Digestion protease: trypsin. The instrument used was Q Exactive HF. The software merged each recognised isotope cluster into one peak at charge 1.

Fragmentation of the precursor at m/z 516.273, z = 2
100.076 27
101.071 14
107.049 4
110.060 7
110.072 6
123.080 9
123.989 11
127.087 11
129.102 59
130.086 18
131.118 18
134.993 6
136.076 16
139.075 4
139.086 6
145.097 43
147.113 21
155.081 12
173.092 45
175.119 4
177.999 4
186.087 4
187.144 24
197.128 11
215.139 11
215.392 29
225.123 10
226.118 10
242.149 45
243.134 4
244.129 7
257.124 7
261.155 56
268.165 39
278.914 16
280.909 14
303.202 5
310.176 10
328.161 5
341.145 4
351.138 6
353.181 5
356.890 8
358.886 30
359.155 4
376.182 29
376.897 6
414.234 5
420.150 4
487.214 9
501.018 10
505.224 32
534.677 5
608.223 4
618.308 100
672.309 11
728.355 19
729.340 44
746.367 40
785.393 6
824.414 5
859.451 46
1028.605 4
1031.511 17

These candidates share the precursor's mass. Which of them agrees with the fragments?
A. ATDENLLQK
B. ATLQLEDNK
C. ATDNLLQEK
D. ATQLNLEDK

B
Ion matches (b and y): 3 for A, 9 for B, 3 for C and 5 for D.

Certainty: 0.99
What each peak is:
  618.308 y5
  129.102 y1-18
  261.155 y2
  859.451 y7
  173.092 b2
  242.149 int. LQ
  729.340 y6-17
  145.097 a2
  746.367 y6
  268.165 b3-18
  505.224 y4
  376.182 y3
  187.144 int. TL-28
  147.113 y1
  728.355 y6-18
  130.086 y1-17
  101.071 imm(Q)
  155.081 b2-18
  197.128 int. TL-18
  215.139 int. TL
  225.123 int. LE-18
  487.214 y4-18
  244.129 y2-17
  414.234 b4
  359.155 y3-17
  243.134 int. LE